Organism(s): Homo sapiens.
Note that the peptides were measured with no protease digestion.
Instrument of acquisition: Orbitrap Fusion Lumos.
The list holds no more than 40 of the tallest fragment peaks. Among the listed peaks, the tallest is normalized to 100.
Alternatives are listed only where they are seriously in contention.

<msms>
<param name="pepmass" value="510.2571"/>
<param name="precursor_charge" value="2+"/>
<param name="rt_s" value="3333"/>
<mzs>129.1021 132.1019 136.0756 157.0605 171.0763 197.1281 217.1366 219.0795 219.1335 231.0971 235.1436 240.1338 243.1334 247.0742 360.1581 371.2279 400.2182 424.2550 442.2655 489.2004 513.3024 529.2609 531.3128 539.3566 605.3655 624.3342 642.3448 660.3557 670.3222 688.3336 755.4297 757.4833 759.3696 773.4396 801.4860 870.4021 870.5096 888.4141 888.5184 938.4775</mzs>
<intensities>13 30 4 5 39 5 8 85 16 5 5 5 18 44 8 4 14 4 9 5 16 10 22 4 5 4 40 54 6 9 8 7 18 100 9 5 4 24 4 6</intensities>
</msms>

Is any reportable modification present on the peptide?
Nope.

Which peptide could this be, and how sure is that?
DMLEKAAEL (prob. 0.99)

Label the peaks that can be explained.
[(132.1019, "y1"), (531.3128, "y5"), (660.3557, "y6"), (773.4396, "y7"), (247.0742, "b2"), (360.1581, "b3"), (489.2004, "b4"), (688.3336, "b6"), (759.3696, "b7"), (888.4141, "b8"), (243.1334, "y2-H2O"), (513.3024, "y5-H2O"), (642.3448, "y6-H2O"), (755.4297, "y7-H2O"), (670.3222, "b6-H2O"), (870.4021, "b8-H2O"), (219.0795, "a2"), (371.2279, "int. LEK"), (400.2182, "int. EKAA"), (442.2655, "int. LEKA")]
Probably co-isolated: YVKLTPVSL/2 at m/z 510.31, with y2 219.1335, b5 605.3655, y7 757.4833, b7 801.4860, b8 888.5184